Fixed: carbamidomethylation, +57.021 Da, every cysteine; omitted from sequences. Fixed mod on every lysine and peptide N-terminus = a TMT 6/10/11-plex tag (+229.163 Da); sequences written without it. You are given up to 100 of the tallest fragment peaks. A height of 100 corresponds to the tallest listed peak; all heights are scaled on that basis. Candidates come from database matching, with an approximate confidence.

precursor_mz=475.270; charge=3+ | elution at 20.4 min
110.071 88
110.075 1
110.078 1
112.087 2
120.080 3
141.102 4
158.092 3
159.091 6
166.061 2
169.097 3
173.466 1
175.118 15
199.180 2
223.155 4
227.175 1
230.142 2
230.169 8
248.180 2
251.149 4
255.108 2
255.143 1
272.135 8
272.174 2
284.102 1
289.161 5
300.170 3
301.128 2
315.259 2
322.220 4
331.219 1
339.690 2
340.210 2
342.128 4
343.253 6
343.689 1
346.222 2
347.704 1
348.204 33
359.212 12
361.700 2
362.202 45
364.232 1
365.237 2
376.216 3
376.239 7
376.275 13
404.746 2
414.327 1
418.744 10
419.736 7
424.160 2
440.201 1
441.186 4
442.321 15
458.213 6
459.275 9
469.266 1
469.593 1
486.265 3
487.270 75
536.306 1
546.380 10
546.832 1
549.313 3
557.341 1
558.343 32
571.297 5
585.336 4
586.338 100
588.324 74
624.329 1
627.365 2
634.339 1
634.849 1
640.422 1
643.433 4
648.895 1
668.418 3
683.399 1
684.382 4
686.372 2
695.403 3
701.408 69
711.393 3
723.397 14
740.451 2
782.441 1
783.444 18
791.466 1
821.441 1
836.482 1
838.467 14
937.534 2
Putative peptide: EQVHLLWNR
Confidence in the match: confident, 99%
Alternatives: none in contention
Calculated mass: 1422.7935 Da
Matched intensity: 76%
Cleavages seen: 7 of 8
Observed mass: 1422.788 Da
Peak annotations:
m/z 586.338: b3
m/z 110.071: Imm-H
m/z 487.270: b2
m/z 588.324: y4
m/z 701.408: y5
m/z 362.202: b4(2+)
m/z 558.343: a3
m/z 175.118: y1
m/z 723.397: b4
m/z 838.467: y6
m/z 359.212: b1
m/z 418.744: b5(2+)
m/z 459.275: a2
m/z 272.135: y2-NH3
m/z 230.169: tag ion
m/z 419.736: y6(2+)
m/z 159.091: Imm-W
m/z 458.213: y3-NH3
m/z 289.161: y2
m/z 571.297: y4-NH3
m/z 223.155: internal HL-CO
m/z 251.149: internal HL
m/z 684.382: y5-NH3
m/z 695.403: a4
m/z 300.170: internal LW
m/z 158.092: y1-NH3
m/z 112.087: Imm-R-NH3
m/z 199.180: internal LL-CO
m/z 301.128: internal WN
m/z 272.174: internal LW-CO
m/z 937.534: y7
m/z 331.219: a1
m/z 227.175: internal LL
m/z 821.441: y6-NH3
m/z 364.232: internal HLL
m/z 469.593: prec-NH3(3+)
m/z 836.482: b5
m/z 469.266: y7(2+)
Further peaks fit a co-eluting peptide: LVPEDPAVK (3+, m/z 475.96): y1 376.275, b2 442.321, y3 546.380, y4 643.433, b4 668.418, b5 783.444

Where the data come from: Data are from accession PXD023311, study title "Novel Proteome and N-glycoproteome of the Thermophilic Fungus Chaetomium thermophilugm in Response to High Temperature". The sample is from Thermochaetoides thermophila. Experimental condition: strain: CGMCC 3.17990; material: mycelium; medium: CCM medium; time: 3 days growth; temperature: 30, 50 and 55 °C mixed in one TMT set; fraction: 14. The protein sample was treated with trypsin for digestion. Fragment spectra were generated by HCD and measured on Q Exactive Plus.